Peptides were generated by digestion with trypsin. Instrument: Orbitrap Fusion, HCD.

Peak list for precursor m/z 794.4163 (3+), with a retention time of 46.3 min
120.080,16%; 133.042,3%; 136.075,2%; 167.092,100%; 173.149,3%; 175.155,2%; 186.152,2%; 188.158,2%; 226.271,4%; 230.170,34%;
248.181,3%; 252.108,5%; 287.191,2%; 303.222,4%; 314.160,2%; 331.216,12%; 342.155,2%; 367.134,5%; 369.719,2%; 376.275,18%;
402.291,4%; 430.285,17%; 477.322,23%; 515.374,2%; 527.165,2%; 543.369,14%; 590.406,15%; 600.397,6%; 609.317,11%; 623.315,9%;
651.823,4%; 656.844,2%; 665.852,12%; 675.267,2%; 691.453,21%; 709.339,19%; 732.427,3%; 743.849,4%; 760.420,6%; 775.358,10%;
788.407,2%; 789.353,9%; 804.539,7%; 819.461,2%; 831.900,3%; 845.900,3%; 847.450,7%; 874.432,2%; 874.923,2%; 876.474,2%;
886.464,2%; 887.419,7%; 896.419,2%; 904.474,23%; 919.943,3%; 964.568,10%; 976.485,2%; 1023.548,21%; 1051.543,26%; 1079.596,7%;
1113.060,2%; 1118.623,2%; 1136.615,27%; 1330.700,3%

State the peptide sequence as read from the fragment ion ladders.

The precursor sits at m/z 794.4163 with charge 3+, so the neutral mass is 2380.227 Da.

Beginning at water plus a proton (19.018), read the y ions from the C-terminus:
y1 376.275: +357.257 = K(+229.16)
y2 477.322: +101.047 = T
y3 590.406: +113.084 = L/I
y4 691.453: +101.047 = T
y5 804.539: +113.086 = L/I
y6 964.568: +160.029 = C(+57.02)
y7 1079.596: +115.028 = D
y8 1136.615: +57.019 = G
y9 1330.700: +194.085 = H(+57.02)
From the last y ion to the whole peptide (MH+): 1050.53 = a gap (residues unknown)

For the b series, read from the N-terminus and start from a proton (1.007):
b1 331.216: +330.209 = T with the terminal +229.16
b2 430.285: +99.069 = V
b3 543.369: +113.084 = L/I
b5 760.420: +217.051 = a gap, perhaps C(+57.02) + G
b6 847.450: +87.030 = S
b7 904.474: +57.024 = G
b8 1051.543: +147.069 = F

That gives [TMT6plex]-TVL[gap 217.051]SGFH[Carbamidomethyl]GDC[Carbamidomethyl]LTLTK[TMT6plex]; these steps do not settle the rest. Any L could be I.

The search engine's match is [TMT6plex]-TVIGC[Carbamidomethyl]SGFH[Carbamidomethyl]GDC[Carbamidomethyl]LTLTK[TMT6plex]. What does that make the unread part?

Gap 217.051 -> GC[Carbamidomethyl] (217.052)
Calculated mass 2380.228 Da; observed 2380.227 Da.

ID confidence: good
Ion assignments:
- 120.080: immonium F
- 133.042: immonium C(cam)
- 230.170: whole tag
- 252.108: internal H[Carbamidomethyl]G
- 287.191: y3-NH3++
- 303.222: a1
- 314.160: internal FH[Carbamidomethyl]-CO
- 331.216: b1
- 342.155: internal FH[Carbamidomethyl]
- 367.134: internal H[Carbamidomethyl]GD
- 376.275: y1
- 402.291: a2
- 430.285: b2
- 477.322: y2
- 515.374: a3
- 527.165: internal H[Carbamidomethyl]GDC[Carbamidomethyl]
- 543.369: b3
- 590.406: y3
- 623.315: b9++
- 651.823: b10++
- 656.844: y9-H2O++
- 665.852: y9++
- 691.453: y4
- 709.339: b11++
- 732.427: a5
- 760.420: b5
- 788.407: precursor-H2O+++
- 789.353: b12++
- 804.539: y5
- 819.461: a6
- 845.900: b13++
- 847.450: b6
- 876.474: a7
- 886.464: b7-H2O
- 887.419: b14-H2O++
- 896.419: b14++
- 904.474: b7
- 919.943: y14++
- 964.568: y6
- 976.485: y15++
- 1023.548: a8
- 1051.543: b8
- 1079.596: y7
- 1136.615: y8
- 1330.700: y9